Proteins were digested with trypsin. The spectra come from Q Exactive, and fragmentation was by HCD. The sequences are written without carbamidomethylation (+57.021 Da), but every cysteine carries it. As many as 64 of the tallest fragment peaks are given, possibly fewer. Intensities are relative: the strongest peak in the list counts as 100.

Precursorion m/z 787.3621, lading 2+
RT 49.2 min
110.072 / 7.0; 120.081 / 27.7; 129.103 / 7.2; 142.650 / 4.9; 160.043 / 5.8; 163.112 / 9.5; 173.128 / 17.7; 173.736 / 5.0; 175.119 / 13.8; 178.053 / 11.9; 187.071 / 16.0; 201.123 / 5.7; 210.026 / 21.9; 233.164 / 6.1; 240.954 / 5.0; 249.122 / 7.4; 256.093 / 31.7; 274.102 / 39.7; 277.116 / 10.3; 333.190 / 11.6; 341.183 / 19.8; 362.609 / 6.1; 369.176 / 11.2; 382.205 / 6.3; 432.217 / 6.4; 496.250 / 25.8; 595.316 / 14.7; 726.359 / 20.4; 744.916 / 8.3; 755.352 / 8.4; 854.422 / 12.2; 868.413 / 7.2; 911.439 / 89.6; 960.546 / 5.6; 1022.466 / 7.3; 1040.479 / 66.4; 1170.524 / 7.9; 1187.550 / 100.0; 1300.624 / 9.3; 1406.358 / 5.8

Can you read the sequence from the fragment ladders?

The precursor's neutral mass is 1572.710 Da, given m/z 787.3621 and charge 2+.

y series, C-terminal residue first, counted from water plus a proton (19.018):
y1 175.119: +156.101 = R
y3 333.190: +158.071 = a mass that would fit A + S, or G + T
y4 496.250: +163.060 = Y
y5 595.316: +99.066 = V
y6 726.359: +131.043 = M
y7 854.422: +128.063 = Q
y8 911.439: +57.017 = G
y9 1040.479: +129.040 = E
y10 1187.550: +147.071 = F
y11 1300.624: +113.074 = L/I
The last y ion falls 273.09 short of MH+, which corresponds to a mass that would fit S + W

b ladder, read from the N-terminal end, beginning with a proton (1.007):
b ion 187.071: +186.064 = a mass that would fit W, or A + D, or E + G
b ion 274.102: +87.031 = S

These steps get as far as [gap 186.064]SLFEGQMVY[gap 158.071]R, leaving the gaps open. Read L as L or I.

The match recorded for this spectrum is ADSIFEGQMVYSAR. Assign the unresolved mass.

186.064: AD, 186.064 by calculation
158.071: SA, 158.069 by calculation
Total: 1572.724 Da calculated, 1572.710 Da from the precursor.

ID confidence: 0.90
Annotated peaks: 120.08 imm F, 173.13 internal-SI-CO, 175.12 y1, 187.07 b2, 201.12 internal-SI, 249.12 internal-FE-CO, 256.09 b3-H2O, 274.10 b3, 277.12 internal-FE, 333.19 y3, 369.18 b4-H2O, 496.25 y4, 595.32 y5, 726.36 y6, 854.42 y7, 911.44 y8, 1022.47 y9-H2O, 1040.48 y9, 1170.52 y10-NH3, 1187.55 y10, 1300.62 y11